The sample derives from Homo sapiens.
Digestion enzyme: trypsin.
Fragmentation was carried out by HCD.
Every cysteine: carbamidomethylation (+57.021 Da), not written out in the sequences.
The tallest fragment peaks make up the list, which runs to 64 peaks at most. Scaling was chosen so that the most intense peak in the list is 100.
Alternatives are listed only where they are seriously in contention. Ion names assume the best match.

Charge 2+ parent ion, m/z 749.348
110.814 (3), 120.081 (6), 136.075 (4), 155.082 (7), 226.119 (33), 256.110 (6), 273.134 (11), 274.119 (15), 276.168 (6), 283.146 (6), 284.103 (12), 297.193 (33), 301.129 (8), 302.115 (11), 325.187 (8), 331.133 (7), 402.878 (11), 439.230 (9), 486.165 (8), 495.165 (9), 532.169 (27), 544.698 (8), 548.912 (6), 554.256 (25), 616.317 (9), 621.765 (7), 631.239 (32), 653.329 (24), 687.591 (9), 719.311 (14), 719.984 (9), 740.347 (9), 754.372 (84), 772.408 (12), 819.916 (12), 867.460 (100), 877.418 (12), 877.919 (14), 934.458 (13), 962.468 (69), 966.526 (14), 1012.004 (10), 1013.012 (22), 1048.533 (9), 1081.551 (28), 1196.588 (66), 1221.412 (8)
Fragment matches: 276.168: y2 | 439.230: y3 | 554.256: y4 | 653.329: y5 | 754.372: y6 | 867.460: y7 | 966.526: y8 | 1081.551: y9 | 1196.588: y10 | 302.115: b2 | 532.169: b4 | 631.239: b5 | 284.103: b2-H2O | 274.119: a2 | 740.347: parent-H2O^2 | 136.075: immonium Y
Interpretation: N[Deamidated]WDDVLTVDYTR
ID confidence: 0.99
Formula: C66H96N16O24 | Share of listed intensity explained: 54% | From protein: Protein flightless-1 homolog (FLII, Q13045) | Protein positions: 837-848 | Organism: Homo sapiens | Observed mass: 1496.681 Da